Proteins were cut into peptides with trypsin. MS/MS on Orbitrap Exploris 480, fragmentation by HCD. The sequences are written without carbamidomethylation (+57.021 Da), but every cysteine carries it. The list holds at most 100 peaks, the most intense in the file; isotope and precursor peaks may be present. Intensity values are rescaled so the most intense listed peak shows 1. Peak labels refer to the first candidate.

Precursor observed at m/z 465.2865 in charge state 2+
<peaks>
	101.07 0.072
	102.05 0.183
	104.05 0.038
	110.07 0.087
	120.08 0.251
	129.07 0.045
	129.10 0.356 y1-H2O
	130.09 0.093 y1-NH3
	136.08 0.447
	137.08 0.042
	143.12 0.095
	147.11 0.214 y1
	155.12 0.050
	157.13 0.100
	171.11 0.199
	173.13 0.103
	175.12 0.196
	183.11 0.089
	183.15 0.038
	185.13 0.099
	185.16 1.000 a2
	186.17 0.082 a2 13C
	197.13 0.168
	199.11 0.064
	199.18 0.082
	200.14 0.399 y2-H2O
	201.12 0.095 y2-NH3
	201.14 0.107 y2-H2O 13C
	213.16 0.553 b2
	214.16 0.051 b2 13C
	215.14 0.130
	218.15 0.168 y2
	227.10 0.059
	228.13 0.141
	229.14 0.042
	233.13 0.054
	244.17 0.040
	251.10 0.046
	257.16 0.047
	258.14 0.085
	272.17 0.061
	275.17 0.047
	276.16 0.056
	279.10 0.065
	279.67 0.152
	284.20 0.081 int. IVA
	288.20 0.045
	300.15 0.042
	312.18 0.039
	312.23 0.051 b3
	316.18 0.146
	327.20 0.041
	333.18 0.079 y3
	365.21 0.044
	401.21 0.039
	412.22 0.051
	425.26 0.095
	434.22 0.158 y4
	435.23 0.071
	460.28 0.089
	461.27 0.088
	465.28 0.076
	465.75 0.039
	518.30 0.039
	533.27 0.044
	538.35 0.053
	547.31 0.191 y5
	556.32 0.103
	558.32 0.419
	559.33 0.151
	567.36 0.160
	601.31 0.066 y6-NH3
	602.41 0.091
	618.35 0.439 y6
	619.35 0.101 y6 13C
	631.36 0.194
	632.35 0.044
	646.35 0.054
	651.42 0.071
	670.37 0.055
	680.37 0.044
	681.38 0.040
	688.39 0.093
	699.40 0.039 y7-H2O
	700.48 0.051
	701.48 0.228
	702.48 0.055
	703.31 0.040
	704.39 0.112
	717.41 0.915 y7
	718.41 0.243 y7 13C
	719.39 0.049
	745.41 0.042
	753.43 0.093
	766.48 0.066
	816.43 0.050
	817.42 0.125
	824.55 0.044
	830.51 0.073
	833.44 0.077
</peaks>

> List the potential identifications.
VIVAITDAK [almost certain, 99%]

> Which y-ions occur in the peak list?
y1, y2, y3, y4, y5, y6 and y7.

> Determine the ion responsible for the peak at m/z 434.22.
Identity of m/z 434.22: y4 - the last 4 residues (TDAK), charge 1+.

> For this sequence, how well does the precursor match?
The calculated m/z comes out at 465.2869, for an error of -1.0 ppm.